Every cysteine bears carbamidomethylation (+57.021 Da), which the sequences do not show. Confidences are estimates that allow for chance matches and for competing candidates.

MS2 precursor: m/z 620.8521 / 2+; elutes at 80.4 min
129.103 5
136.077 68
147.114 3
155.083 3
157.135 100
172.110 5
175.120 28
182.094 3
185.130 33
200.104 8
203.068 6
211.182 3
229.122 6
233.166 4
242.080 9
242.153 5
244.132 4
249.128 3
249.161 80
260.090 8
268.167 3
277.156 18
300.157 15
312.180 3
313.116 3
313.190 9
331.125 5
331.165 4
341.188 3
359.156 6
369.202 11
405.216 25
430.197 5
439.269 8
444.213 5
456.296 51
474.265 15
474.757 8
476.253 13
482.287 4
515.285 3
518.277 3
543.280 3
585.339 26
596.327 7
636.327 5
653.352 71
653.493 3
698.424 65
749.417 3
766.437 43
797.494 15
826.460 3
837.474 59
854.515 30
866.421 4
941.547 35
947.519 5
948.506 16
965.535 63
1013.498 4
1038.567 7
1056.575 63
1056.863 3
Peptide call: AIDSGVLEPIAR
ID confidence: firm
Calculated mass: 1239.6823 Da
Mass error: +5.9 ppm
Matched intensity: 46%
Backbone bonds with an ion: 8 of 11
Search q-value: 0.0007
Protein match: Importin subunit alpha (101747136, A0A8R1WMV6)
Position in protein: 353-364
Organism: Bombyx mori
Observed mass: 1239.690 Da
Order not fixed by the main ion series: A1-I2, P9-A11
Ions assigned: 175.120 -> y1 | 456.296 -> y4 | 585.339 -> y5 | 698.424 -> y6 | 797.494 -> y7 | 854.515 -> y8 | 941.547 -> y9 | 1056.575 -> y10 | 185.130 -> b2 | 300.157 -> b3 | 444.213 -> b5 | 543.280 -> b6 | 439.269 -> y4-NH3 | 1038.567 -> y10-H2O | 157.135 -> a2 | 515.285 -> a6 | 203.068 -> internal DS | 229.122 -> internal ID | 242.080 -> internal DSG-H2O | 244.132 -> internal SGV | 260.090 -> internal DSG | 359.156 -> internal DSGV

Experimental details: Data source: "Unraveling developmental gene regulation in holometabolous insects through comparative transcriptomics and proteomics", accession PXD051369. The origin of the sample is Bombyx mori. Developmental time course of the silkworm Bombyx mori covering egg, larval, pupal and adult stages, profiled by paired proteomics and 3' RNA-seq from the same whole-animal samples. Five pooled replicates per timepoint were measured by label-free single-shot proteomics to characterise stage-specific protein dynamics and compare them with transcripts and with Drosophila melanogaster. Enzyme used for proteolysis: trypsin. For these measurements the instrument was Orbitrap Exploris 480 and fragmentation was done by HCD.